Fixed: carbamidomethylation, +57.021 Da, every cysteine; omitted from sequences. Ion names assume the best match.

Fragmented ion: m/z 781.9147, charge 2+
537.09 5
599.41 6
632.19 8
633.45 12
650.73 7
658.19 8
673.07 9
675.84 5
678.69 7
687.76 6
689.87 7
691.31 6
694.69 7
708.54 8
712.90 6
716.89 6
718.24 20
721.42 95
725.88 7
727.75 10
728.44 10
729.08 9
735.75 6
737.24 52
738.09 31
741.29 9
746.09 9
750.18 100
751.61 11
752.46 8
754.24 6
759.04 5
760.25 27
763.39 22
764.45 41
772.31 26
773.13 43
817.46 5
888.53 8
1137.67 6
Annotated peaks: {"632.19": "y6", "760.25": "y7 +K", "817.46": "y8 +G", "888.53": "y9 +A", "633.45": "y12++ +ETM(ox)", "689.87": "y13++ +L", "746.09": "b7", "718.24": "a7", "773.13": "precursor-H2O++"}
Best match: IALETM(ox)AGKGTEIGR
Probability: 99%
Mods: oxidation on M6
Formula: C65H115N19O23S
Monoisotopic mass: 1561.8134 Da
Precursor mass error: +0.9 ppm
Cleavages seen: 6 of 14
Source protein: Probable endonuclease 4 (nfo, P63537)
Location: 141-155

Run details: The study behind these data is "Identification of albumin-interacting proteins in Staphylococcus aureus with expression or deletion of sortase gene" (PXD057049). The sample was taken from Staphylococcus aureus. Experimental condition: genotype: srtA deletion; treatment: albumin bait; extract: albumin pull-down. The sample was digested using trypsin. The instrument was LTQ Orbitrap Elite, and the fragmentation method was CID. Fragments were measured at unit resolution, so match them within 0.5 m/z.